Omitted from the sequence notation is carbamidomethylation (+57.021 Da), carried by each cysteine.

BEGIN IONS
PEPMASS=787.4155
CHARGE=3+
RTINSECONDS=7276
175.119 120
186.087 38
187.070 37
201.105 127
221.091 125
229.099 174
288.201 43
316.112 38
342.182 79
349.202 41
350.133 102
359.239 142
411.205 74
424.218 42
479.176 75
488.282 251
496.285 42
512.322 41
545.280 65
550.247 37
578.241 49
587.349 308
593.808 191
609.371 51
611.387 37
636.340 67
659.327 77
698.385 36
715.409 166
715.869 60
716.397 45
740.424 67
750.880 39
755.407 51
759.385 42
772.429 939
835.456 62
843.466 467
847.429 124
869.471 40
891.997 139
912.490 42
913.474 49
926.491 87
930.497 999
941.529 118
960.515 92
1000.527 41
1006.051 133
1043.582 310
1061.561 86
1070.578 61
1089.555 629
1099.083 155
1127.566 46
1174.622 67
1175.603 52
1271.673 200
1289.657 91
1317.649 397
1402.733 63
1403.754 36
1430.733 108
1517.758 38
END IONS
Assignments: 175.119 -> y1; 288.201 -> y2; 359.239 -> y3; 488.282 -> y4; 587.349 -> y5; 715.409 -> y6; 772.429 -> y7; 843.466 -> y8; 930.497 -> y9; 1043.582 -> y10; 1174.622 -> y11; 1271.673 -> y12; 636.340 -> y12++; 835.456 -> y15++; 891.997 -> y16++; 941.529 -> y17++; 1006.051 -> y18++; 1070.578 -> y19++; 1099.083 -> y20++; 221.091 -> b2; 350.133 -> b3; 479.176 -> b4; 578.241 -> b5; 847.429 -> b7; 424.218 -> b7++; 960.515 -> b8; 1089.555 -> b9; 545.280 -> b9++; 593.808 -> b10++; 1317.649 -> b11; 659.327 -> b11++; 1430.733 -> b12; 715.869 -> b12++; 1517.758 -> b13; 759.385 -> b13++; 698.385 -> y6-NH3; 349.202 -> y6-H2O++; 755.407 -> y7-NH3; 912.490 -> y9-H2O; 913.474 -> y9-NH3; 1061.561 -> y19-H2O++; 550.247 -> a5; 1289.657 -> a11; 1402.733 -> a12; 186.087 -> int. GQ; 187.070 -> int. GE; 201.105 -> int. PM-CO; 229.099 -> int. PM; 316.112 -> int. GEE; 342.182 -> int. PML; 496.285 -> int. RIEP; 512.322 -> int. LRIE
What it could be: {"YGEEVLRIEPMLSAGQVEALR": "very strong, 99%"}
PTMs: none | Chemical formula: C103H170N28O33S | Theoretical neutral mass: 2359.2206 Da | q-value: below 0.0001 | Order not fixed by the main ion series: none

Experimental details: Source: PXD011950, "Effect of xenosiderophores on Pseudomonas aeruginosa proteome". In terms of species, the sample is from Pseudomonas aeruginosa PAO1. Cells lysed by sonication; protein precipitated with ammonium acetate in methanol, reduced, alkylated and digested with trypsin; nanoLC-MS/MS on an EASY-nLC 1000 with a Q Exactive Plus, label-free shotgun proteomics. Sample conditions: strain: PAO1; material: cell lysate; medium: iron-starvation medium. Enzymatic digestion was performed using trypsin.